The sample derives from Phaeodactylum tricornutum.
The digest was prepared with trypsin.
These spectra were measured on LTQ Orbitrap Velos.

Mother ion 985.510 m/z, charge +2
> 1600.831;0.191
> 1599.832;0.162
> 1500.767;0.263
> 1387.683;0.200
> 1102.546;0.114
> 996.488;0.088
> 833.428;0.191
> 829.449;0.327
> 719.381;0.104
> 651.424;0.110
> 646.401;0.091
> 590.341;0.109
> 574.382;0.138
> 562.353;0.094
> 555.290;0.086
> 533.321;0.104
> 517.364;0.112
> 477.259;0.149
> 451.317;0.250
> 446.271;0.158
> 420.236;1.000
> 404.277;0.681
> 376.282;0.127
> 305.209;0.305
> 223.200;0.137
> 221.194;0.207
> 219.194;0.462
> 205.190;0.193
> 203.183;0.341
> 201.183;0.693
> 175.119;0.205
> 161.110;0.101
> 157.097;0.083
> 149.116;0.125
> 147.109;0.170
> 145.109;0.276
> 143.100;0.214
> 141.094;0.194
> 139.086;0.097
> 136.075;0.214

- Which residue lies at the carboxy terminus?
  K, that is, lysine.

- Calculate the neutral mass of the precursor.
  From (m/z − 1.00728) × 2 we get 1969.005 Da.

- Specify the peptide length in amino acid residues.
  It contains 11 residues.

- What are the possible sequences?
  [iTRAQ8plex]-N[Deamidated]GLENYC[Carbamidomethyl]YSLK[iTRAQ8plex] [0.99]

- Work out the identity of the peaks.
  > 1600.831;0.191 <unassigned>
> 1599.832;0.162 <unassigned>
> 1500.767;0.263 <unassigned>
> 1387.683;0.200 <unassigned>
> 1102.546;0.114 <unassigned>
> 996.488;0.088 <b(6)>
> 833.428;0.191 <b(5)>
> 829.449;0.327 <unassigned>
> 719.381;0.104 <b(4)>
> 651.424;0.110 <y(3)>
> 646.401;0.091 <unassigned>
> 590.341;0.109 <b(3)>
> 574.382;0.138 <unassigned>
> 562.353;0.094 <a(3)>
> 555.290;0.086 <unassigned>
> 533.321;0.104 <unassigned>
> 517.364;0.112 <unassigned>
> 477.259;0.149 <b(2)>
> 451.317;0.250 <y(1)>
> 446.271;0.158 <unassigned>
> 420.236;1.000 <b(1)>
> 404.277;0.681 <unassigned>
> 376.282;0.127 <unassigned>
> 305.209;0.305 <intact tag>
> 223.200;0.137 <unassigned>
> 221.194;0.207 <unassigned>
> 219.194;0.462 <unassigned>
> 205.190;0.193 <unassigned>
> 203.183;0.341 <unassigned>
> 201.183;0.693 <unassigned>
> 175.119;0.205 <unassigned>
> 161.110;0.101 <unassigned>
> 157.097;0.083 <unassigned>
> 149.116;0.125 <unassigned>
> 147.109;0.170 <unassigned>
> 145.109;0.276 <unassigned>
> 143.100;0.214 <unassigned>
> 141.094;0.194 <unassigned>
> 139.086;0.097 <unassigned>
> 136.075;0.214 <Y immonium>

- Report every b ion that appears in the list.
  b1, b2, b3, b4, b5 and b6.

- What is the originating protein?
  Protein heat shock protein Hsp70 (HSP70A, B7FQ84), residues 542 to 552.

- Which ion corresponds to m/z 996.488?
  You are looking at b(6) at m/z 996.488, which corresponds to the first 6 residues (NGLENY), charge 1+.